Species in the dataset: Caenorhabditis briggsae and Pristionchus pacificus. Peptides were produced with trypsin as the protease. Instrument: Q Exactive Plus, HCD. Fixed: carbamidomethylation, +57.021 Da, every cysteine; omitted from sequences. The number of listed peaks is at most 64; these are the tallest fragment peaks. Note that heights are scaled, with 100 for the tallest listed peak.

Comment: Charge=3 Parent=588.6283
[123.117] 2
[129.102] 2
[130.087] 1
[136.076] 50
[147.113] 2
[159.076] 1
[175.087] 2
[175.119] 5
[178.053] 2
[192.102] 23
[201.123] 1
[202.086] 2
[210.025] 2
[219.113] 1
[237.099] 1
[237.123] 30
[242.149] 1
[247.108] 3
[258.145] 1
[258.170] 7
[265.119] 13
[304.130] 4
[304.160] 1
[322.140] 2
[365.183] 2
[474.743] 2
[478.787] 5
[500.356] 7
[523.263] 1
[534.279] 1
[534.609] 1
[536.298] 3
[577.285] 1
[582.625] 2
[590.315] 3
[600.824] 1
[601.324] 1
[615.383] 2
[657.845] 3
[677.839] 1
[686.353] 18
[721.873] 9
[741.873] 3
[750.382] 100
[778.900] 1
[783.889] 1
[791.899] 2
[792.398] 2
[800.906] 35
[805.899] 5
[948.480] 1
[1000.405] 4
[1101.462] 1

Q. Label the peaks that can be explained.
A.
175.119 → y1
500.356 → y4
615.383 → y5
478.787 → y8^2
536.298 → y9^2
600.824 → y10^2
657.845 → y11^2
686.353 → y12^2
721.873 → y13^2
750.382 → y14^2
800.906 → y15^2
265.119 → b2
322.140 → b3
677.839 → y12-NH3^2
741.873 → y14-NH3^2
791.899 → y15-H2O^2
792.398 → y15-NH3^2
247.108 → b2-H2O
304.130 → b3-H2O
237.123 → a2
582.625 → precursor-H2O^3
159.076 → int TG
136.076 → imm(Y)
601.324 → y10^2 iso1

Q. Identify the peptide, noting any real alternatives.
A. YTGAGNEDRNADVIIR [0.99]

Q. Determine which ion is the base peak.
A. m/z 750.382 = y14^2; the last 14 residues (GAGNEDRNADVIIR), charge 2+.

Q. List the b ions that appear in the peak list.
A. b2 and b3.